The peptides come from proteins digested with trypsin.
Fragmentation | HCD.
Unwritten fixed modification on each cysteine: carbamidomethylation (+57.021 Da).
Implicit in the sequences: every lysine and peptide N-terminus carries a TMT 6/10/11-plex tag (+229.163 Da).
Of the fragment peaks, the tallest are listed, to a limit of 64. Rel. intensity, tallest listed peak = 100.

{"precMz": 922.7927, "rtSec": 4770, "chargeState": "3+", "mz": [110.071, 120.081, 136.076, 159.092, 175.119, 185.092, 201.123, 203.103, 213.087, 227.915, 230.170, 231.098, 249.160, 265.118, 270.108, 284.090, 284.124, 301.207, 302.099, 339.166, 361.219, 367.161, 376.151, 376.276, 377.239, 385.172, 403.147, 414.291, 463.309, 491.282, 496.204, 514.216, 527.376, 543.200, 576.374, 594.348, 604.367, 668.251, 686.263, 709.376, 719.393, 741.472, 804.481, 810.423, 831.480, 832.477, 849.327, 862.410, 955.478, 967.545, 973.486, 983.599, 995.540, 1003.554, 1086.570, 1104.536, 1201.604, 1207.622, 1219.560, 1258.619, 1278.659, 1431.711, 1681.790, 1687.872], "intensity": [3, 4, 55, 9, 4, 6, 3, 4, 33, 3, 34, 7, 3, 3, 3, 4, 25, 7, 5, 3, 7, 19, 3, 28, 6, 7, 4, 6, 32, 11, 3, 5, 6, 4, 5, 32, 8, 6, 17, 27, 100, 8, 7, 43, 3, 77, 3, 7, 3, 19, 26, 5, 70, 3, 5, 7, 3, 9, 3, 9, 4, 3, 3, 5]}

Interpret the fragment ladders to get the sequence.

The uncharged mass of the precursor at m/z 922.7927 (3+) is 2765.356 Da.

The y ladder begins at 19.018 (water plus a proton) and is read from the C-terminus:
y1 376.276: +357.258 = K(+229.16)
y2 463.309: +87.033 = S
y3 594.348: +131.039 = M
y4 709.376: +115.028 = D
y5 810.423: +101.047 = T
y6 973.486: +163.063 = Y
y7 1086.570: +113.084 = L/I
y8 1201.604: +115.034 = D
y9 1258.619: +57.015 = G
Interval from the last y ion to the full peptide (MH+): 1507.74 = an open gap

Here is the b series, read from the N-terminus and starting from a proton (1.007):
b1 377.239: +376.232 = F with the terminal +229.16
b2 491.282: +114.043 = N
b3 604.367: +113.085 = L/I
b4 719.393: +115.026 = D
b5 832.477: +113.084 = L/I
b6 995.540: +163.063 = Y
b8 1207.622: +212.082 = tentatively D + P, order unknown
b9 1278.659: +71.037 = A

Joining the ladders at b 1278.659 and y 1258.619: 230.09 = tentatively E + T, or M + V, order unknown

Combined: FNLDLY<gap 212.082>A<gap 230.09>GDLYTDMSK. These steps give only the mass of each gap. L is written for L/I.

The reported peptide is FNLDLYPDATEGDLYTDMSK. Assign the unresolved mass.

- PD: calculated 212.080, observed 212.082
- TE: calculated 230.090, observed 230.09
Total: 2765.351 Da calculated, 2765.356 Da from the precursor.

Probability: 99%
Fragment ions: [(120.081, "Imm-F"), (136.076, "Imm-Y"), (185.092, "int(PD-CO)"), (203.103, "int(TE-CO)"), (213.087, "int(PD)"), (230.170, "cleaved tag"), (231.098, "int(TE)"), (265.118, "int(YT)"), (284.090, "int(EGD-H2O)"), (284.124, "int(PDA)"), (302.099, "int(EGD)"), (376.151, "int(YPD)"), (376.276, "y1+"), (377.239, "b1+"), (385.172, "int(PDAT)"), (403.147, "int(TEGD)"), (463.309, "y2+"), (491.282, "b2+"), (514.216, "int(PDATE)"), (576.374, "a3+"), (594.348, "y3+"), (604.367, "b3+"), (709.376, "y4+"), (719.393, "b4+"), (804.481, "a5+"), (810.423, "y5+"), (832.477, "b5+"), (955.478, "y6-H2O+"), (967.545, "a6+"), (973.486, "y6+"), (995.540, "b6+"), (1086.570, "y7+"), (1201.604, "y8+"), (1207.622, "b8+"), (1258.619, "y9+"), (1278.659, "b9+")]